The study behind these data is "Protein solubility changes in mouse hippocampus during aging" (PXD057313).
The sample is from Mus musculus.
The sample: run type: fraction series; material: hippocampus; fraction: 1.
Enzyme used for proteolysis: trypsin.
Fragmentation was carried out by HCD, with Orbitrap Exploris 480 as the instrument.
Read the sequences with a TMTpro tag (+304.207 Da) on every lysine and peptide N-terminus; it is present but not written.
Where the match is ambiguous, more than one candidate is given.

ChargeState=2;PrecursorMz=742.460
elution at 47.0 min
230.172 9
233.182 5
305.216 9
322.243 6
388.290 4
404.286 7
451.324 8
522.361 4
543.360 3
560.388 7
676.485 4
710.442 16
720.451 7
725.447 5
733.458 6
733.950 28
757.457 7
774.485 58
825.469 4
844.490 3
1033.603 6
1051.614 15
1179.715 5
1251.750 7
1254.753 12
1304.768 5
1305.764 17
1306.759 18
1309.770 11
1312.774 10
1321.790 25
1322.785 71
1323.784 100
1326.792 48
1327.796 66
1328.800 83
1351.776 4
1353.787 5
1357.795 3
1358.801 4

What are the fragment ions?
| m/z | ion |
|---|---|
| 305.216 | whole tag |
| 404.286 | b1 |
| 451.324 | y1 |
| 522.361 | y2 |
| 543.360 | b2-NH3 |
| 560.388 | b2 |
| 710.442 | y4 |
| 733.458 | p-H2O++ |
| 733.950 | p-NH3++ |
| 757.457 | b4-NH3 |
| 774.485 | b4 |
| 825.469 | y5 |
| 844.490 | b5-NH3 |
| 1033.603 | b7 |

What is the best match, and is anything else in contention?
#1 VRVDSTAK, probability 99%

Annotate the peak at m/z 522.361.
It is y2 at m/z 522.361: the last 2 residues (AK), charge 1+.

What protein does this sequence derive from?
T-complex protein 1 subunit beta (Cct2, P80314), residues 256 to 263.